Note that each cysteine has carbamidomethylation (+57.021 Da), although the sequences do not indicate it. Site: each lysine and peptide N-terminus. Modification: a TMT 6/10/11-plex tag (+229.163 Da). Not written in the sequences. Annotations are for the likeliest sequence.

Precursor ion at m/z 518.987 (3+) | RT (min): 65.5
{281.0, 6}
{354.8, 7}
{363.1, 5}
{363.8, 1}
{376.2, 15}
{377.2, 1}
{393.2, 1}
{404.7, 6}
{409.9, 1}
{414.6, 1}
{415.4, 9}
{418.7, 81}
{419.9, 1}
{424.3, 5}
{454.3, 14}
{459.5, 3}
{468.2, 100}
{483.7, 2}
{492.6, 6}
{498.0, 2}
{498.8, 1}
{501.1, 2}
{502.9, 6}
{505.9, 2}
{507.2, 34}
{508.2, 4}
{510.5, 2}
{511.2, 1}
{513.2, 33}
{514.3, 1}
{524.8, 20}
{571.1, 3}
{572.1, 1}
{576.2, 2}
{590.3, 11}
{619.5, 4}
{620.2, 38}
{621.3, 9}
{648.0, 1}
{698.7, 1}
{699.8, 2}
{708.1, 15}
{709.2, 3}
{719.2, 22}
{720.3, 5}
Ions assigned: 354.8 -> b4(2+), 376.2 -> y1, 377.2 -> y1 M+1, 418.7 -> b5(2+), 468.2 -> b6(2+), 492.6 -> y6(2+), 507.2 -> y2, 508.2 -> y2 M+1, 513.2 -> parent-H2O(3+), 524.8 -> b7(2+), 571.1 -> b3, 572.1 -> b3 M+1, 590.3 -> b8(2+), 620.2 -> y3, 621.3 -> y3 M+1, 708.1 -> b4, 709.2 -> b4 M+1, 719.2 -> y4, 720.3 -> y4 M+1
What it could be:
1. IVEHQVLMK, probability 99%
Molecular formula: C65[13C]8H125N15[15N]2O17S; Calculated monoisotopic mass: 1553.9369 Da; Cleavages seen: 6 of 8; Neutral mass: 1553.939 Da; Residues the ladder does not order: I1-E3

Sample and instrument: Species sampled: Mus musculus. The proteins underwent trypsin digestion. The method of fragmentation was CID. Fragment tolerance: 0.5 m/z.